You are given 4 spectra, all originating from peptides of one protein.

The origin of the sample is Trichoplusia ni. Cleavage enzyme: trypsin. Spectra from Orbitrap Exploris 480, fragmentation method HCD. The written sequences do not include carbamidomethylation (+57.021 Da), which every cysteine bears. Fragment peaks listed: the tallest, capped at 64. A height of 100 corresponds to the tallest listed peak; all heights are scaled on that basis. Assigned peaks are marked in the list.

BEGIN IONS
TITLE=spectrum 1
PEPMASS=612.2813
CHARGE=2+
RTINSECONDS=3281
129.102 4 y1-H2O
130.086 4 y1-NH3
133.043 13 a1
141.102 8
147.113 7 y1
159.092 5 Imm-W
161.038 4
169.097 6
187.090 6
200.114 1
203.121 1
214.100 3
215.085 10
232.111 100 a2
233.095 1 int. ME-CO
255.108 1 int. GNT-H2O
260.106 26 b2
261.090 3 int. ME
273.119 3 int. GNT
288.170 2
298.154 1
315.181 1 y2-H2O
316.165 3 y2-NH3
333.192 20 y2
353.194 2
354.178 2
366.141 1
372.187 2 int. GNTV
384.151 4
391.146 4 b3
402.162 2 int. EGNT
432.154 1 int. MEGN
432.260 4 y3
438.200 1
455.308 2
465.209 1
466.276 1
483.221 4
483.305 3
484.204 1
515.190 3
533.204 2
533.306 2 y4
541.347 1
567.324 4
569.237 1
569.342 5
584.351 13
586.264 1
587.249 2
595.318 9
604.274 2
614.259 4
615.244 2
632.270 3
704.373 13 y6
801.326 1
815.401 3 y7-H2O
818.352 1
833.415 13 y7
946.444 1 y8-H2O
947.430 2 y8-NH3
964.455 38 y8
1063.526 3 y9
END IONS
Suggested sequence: CVMEGNTVWK, 99%

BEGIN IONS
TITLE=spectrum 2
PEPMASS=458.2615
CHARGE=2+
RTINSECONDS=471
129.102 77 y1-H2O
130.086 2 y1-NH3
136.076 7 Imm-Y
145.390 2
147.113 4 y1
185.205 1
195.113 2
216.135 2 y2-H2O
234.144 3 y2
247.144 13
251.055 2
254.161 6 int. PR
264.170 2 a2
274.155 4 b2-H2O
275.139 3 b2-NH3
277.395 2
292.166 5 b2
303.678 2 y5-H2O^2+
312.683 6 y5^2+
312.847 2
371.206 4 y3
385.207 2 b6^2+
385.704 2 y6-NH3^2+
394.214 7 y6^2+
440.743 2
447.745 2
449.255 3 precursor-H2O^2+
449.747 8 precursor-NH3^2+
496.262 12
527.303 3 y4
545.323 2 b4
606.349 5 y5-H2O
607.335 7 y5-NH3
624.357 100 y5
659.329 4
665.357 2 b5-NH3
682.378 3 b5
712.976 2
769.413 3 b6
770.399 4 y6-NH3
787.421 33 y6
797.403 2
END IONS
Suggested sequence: KYPRHSK, 99%

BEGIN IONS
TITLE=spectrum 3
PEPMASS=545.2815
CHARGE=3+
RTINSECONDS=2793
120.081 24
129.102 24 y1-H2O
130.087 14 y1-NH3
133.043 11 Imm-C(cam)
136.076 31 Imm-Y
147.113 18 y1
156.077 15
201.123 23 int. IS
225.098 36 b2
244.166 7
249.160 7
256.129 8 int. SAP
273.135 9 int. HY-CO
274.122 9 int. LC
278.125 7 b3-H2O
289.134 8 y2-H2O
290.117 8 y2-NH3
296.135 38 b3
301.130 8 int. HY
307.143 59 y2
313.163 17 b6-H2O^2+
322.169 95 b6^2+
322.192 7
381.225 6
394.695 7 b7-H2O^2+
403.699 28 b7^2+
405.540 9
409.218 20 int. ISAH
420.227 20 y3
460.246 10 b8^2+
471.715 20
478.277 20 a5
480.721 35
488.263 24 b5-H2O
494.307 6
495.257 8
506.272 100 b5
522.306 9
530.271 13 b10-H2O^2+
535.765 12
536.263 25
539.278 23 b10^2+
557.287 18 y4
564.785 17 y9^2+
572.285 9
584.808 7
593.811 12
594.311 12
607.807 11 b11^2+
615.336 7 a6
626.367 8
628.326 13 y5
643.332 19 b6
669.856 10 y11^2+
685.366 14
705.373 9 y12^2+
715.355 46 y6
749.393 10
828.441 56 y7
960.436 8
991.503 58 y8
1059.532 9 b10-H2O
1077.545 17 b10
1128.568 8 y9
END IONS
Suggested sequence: HSAPIHYISAHLCK, 99%

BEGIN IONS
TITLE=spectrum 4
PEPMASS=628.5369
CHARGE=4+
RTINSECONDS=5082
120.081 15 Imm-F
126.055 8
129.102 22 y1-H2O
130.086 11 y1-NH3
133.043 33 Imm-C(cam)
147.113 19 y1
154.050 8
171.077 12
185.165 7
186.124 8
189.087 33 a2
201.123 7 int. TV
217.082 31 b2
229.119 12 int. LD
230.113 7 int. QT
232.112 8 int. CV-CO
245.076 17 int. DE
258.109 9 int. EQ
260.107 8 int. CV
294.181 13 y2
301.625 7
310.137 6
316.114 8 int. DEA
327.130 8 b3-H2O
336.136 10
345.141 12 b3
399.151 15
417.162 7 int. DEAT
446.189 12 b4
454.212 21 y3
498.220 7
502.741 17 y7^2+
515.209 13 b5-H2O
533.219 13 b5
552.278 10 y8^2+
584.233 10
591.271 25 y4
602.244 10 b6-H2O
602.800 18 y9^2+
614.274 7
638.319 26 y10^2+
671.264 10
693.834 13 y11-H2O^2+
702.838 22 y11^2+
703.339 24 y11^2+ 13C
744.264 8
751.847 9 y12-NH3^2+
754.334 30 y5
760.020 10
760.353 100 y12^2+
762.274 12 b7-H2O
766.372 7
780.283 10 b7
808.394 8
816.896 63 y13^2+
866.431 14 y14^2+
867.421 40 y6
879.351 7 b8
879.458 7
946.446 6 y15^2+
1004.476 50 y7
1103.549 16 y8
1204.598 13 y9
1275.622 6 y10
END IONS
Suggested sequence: SEQTSSCVLDEATVHLYHCFK, 99%

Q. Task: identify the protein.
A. GATOR complex protein WDR59 (LOC113493264, A0A7E5VFD9).

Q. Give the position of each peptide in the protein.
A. KYPRHSK (56-62), HSAPIHYISAHLCK (184-197), SEQTSSCVLDEATVHLYHCFK (811-831), CVMEGNTVWK (938-947).

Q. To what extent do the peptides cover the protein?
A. 52/952 residues (5%).